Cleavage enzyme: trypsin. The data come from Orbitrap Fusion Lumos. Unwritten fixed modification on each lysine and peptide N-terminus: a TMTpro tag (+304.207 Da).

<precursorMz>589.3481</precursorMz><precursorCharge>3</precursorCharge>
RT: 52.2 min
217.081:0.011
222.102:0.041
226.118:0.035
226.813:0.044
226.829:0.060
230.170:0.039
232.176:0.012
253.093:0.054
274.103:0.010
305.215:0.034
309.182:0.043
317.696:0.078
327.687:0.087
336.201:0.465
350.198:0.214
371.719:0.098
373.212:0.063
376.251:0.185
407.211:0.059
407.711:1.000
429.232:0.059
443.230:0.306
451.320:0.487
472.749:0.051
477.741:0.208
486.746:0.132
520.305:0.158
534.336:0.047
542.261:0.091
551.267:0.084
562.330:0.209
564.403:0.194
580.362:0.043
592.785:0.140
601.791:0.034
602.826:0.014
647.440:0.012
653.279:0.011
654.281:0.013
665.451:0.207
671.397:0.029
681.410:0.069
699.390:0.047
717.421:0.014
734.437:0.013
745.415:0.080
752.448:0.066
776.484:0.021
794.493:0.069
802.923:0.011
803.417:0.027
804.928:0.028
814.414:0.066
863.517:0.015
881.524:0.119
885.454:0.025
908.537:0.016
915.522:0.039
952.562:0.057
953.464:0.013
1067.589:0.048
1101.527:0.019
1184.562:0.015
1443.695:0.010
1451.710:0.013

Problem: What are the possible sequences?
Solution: TNPQLGVATEK (99%)

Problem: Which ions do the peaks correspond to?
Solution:
| m/z | ion |
|---|---|
| 305.215 | tag ion |
| 451.320 | y1 |
| 520.305 | b2 |
| 580.362 | y2 |
| 681.410 | y3 |
| 717.421 | a4 |
| 734.437 | y4-H2O |
| 745.415 | b4 |
| 752.448 | y4 |
| 908.537 | y6 |
| 915.522 | b6 |
Further peaks fit a co-eluting peptide: AWHDASETIK/3 at m/z 589.33, with b2 562.330, y2 564.403, y3 665.451, b3 699.390, y4 794.493, b4 814.414, y5 881.524, b5 885.454, y6 952.562, y7 1067.589, b7 1101.527